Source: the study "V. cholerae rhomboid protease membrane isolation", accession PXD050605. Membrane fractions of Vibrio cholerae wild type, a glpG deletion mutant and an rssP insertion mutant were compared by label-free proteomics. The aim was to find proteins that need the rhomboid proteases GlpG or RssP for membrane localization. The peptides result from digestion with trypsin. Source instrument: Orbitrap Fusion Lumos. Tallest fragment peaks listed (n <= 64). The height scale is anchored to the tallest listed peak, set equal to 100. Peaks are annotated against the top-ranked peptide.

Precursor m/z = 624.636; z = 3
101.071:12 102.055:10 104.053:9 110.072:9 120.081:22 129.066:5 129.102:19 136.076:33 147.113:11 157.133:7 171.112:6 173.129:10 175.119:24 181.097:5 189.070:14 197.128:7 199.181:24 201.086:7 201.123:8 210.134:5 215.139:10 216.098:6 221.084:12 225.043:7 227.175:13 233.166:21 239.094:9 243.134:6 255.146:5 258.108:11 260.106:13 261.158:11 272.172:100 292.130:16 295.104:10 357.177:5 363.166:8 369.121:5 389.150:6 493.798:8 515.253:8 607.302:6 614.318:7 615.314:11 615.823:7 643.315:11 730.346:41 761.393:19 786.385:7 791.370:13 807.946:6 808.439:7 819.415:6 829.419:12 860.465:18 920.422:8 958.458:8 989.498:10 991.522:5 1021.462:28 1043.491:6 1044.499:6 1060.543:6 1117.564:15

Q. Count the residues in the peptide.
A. Residues: 15.

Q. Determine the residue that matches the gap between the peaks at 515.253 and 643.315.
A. A residue mass of 128.059, that of glutamine (Q), matches the observed gap of 128.062.

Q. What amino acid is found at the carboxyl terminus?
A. R, arginine.

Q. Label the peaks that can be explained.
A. {"272.17": "y2", "730.35": "y6", "136.08": "immonium Y", "175.12": "y1", "120.08": "immonium F", "233.17": "a2", "829.42": "y7", "101.07": "immonium Q", "261.16": "b2", "643.32": "y5", "102.06": "immonium E", "515.25": "y4", "958.46": "y8", "363.17": "internal YQA", "786.39": "b6", "1044.50": "b8+i", "1043.49": "b8", "357.18": "internal QEV", "255.15": "y2-NH3"}

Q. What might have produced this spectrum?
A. FIYQAYQEVSQQDPR
P(correct): 0.99
Other contenders: none

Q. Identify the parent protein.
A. phosphoenolpyruvate--protein phosphotransferase (VC_0672, Q9KU52), residues 571 to 585.

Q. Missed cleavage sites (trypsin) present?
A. The peptide contains none.